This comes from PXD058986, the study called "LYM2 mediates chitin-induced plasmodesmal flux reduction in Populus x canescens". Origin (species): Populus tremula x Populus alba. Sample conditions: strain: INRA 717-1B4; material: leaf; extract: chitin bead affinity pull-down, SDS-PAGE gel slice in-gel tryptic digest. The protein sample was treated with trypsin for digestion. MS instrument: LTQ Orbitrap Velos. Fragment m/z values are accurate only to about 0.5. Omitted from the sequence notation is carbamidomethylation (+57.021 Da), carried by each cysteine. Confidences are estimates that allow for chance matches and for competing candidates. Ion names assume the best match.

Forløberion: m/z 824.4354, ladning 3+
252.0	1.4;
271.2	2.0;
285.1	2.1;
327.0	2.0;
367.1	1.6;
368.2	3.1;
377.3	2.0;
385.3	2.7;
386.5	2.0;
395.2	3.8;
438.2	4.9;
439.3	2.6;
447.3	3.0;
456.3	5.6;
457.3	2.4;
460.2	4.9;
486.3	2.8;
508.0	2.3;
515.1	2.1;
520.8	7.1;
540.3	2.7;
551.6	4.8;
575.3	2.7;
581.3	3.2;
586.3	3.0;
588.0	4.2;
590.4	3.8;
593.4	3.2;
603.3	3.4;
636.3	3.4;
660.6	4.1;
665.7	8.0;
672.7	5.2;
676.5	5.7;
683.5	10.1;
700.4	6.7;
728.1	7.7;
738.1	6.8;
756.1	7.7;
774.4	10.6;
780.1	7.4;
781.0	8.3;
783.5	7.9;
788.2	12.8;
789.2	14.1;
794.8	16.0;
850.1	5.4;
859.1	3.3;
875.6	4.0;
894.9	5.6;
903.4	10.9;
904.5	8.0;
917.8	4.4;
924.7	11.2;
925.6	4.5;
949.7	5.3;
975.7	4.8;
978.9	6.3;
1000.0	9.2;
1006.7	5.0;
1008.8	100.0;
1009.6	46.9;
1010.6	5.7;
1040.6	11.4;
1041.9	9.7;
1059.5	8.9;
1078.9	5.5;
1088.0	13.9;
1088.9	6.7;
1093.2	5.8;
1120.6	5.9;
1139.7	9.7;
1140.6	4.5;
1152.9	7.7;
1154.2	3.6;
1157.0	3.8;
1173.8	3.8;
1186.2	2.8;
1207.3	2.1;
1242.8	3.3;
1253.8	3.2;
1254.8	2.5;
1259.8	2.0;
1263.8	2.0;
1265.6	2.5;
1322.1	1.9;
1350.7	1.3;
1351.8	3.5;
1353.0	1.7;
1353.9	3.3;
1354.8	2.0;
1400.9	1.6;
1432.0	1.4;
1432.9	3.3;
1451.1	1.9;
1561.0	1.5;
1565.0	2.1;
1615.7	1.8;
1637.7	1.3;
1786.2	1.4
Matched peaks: y(4)+ 460.2, y(5)+ +D 575.3, y(7)+ +AQ 774.4, y(8)+ +E 903.4, y(9)+ +H 1040.6, y(10)+ +V 1139.7, y(12)+ +VI 1351.8, y(12)++ 676.5, y(18)++ 924.7, y(20)++ +PA 1008.8, y(21)++ +T 1059.5, y(22)++ +G 1088.0, b(5)+ 456.3, b(21)++ 1006.7, b(5)-H2O+ 438.2, y(20)-NH3++ or y(20)-H2O++ 1000.0, y(8)+ M+1 904.5, y(10)+ M+1 1140.6, y(12)+ M+1 1353.0
Putative peptide: APEGTPAGGGLLVVIVHEAQDVEGR
Match probability: 99%
Elemental formula: C107H175N31O36
Explained intensity: 37%
Cleavages seen: 11 of 24
Observed mass: 2470.284 Da
Order not shown by the fragments: A1-E3, P6-A7, G8-V13, V14-I15, A19-Q20, V22-R25